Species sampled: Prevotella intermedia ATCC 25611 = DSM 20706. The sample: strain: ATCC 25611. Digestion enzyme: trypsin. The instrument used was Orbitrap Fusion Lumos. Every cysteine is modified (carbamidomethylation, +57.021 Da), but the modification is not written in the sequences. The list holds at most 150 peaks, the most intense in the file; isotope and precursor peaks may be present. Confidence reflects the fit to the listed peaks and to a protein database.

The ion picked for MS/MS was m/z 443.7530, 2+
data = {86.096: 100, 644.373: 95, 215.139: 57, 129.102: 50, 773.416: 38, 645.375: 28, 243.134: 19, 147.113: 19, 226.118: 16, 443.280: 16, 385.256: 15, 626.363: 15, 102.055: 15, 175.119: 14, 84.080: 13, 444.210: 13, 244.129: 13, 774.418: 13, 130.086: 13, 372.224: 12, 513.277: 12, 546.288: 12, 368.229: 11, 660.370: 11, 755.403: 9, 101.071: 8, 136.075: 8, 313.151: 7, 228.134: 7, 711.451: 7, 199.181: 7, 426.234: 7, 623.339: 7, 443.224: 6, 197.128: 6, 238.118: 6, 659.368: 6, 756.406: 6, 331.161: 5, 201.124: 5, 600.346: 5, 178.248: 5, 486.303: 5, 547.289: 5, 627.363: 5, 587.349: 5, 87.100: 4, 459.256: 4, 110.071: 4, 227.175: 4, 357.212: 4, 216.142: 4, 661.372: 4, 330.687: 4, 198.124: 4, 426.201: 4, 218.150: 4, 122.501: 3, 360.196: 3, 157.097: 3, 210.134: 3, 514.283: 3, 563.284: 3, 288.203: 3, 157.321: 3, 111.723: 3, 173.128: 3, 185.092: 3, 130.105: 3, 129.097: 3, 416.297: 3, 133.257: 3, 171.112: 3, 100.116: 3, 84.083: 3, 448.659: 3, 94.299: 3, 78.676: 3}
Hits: {"LEGTTPLR": "99%"}
Modifications: none
Chemical formula: C38H67N11O13
Mass error: -0.6 ppm
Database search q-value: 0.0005
Neutral mass: 885.491 Da
Residues whose order the peaks leave open: none
Matched peaks: 175.119 (y1 +R), 288.203 (y2 +L), 385.256 (y3 +P), 486.303 (y4 +T), 587.349 (y5 +T), 644.373 (y6 +G), 773.416 (y7 +E), 243.134 (b2 +LE), 368.229 (y3-NH3), 626.363 (y6-H2O), 755.403 (y7-H2O), 215.139 (a2), 86.096 (imm. L/I), 102.055 (imm. E), 87.100 (imm. L/I M+1), 216.142 (a2 M+1), 627.363 (y6-H2O M+1), 645.375 (y6 M+1), 756.406 (y7-H2O M+1), 774.418 (y7 M+1)